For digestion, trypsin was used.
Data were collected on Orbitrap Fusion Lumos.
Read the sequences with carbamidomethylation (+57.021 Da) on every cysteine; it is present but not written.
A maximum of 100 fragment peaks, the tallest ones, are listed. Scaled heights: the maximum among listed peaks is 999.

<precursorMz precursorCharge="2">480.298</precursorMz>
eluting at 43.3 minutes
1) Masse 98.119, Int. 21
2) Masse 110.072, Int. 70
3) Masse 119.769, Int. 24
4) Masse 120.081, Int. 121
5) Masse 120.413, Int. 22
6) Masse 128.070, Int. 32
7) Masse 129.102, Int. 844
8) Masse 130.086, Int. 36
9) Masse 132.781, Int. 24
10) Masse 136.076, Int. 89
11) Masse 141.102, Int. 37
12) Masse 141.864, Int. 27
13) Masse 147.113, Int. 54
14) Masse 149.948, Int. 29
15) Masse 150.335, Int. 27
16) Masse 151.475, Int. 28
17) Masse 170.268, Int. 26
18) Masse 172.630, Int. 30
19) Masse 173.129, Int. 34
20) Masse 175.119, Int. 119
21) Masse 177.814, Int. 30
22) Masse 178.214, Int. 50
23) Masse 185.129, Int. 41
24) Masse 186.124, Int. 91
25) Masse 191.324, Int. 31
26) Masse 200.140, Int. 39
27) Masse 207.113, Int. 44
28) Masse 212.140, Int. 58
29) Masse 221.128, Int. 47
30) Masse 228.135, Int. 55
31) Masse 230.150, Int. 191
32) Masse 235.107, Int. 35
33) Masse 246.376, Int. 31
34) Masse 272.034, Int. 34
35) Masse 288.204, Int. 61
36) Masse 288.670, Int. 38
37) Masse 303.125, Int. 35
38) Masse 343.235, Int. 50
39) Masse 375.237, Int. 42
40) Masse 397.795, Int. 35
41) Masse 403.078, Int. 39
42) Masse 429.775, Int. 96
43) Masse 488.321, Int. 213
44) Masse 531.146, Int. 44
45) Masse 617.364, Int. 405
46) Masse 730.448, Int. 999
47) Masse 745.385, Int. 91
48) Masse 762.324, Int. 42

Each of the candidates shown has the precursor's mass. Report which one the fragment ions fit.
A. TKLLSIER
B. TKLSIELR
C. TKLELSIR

Option C.

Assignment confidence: 99%
Fragment assignments: 175.12 y1, 212.14 b2-H2O, 230.15 b2, 288.20 y2, 343.24 b3, 375.24 y3, 429.78 y7^2, 488.32 y4, 617.36 y5, 730.45 y6